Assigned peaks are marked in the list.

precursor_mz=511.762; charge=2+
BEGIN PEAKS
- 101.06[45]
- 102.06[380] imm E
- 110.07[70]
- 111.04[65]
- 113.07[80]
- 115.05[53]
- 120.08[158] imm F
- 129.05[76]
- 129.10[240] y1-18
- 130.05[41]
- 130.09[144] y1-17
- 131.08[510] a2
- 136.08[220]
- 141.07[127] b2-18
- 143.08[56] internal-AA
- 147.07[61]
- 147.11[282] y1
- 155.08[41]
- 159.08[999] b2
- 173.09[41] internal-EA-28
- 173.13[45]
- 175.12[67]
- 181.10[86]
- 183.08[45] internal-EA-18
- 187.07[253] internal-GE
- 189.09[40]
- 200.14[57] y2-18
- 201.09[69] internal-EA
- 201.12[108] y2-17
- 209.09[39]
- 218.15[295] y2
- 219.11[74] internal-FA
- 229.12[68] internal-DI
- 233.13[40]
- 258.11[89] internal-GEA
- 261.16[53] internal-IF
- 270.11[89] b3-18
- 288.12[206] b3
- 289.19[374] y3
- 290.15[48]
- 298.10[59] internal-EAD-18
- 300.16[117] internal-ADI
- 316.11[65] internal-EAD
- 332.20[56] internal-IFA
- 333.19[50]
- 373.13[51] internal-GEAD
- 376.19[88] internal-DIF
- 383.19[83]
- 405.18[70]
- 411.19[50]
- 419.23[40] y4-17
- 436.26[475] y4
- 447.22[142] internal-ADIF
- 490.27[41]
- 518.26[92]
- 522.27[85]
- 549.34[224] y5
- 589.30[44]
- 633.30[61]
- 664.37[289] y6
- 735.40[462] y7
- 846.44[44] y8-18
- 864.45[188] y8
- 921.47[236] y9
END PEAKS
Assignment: TGEADIFAAK
Match confidence: 99%
Other contenders: -
Chemical formula: C45H71N11O16; Monoisotopic mass: 1021.5080 Da; Share of listed intensity explained: 81%; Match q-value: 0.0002; Protein: Large ribosomal subunit protein eL6 (RpL6, Q9V9W3); Protein positions: 198-207; Protein's organism: Drosophila melanogaster; Observed mass: 1021.509 Da; Order not shown by the fragments: none

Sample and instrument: Species sampled: Drosophila melanogaster. Proteins were proteolysed with trypsin. Spectra were recorded on Q Exactive using HCD fragmentation.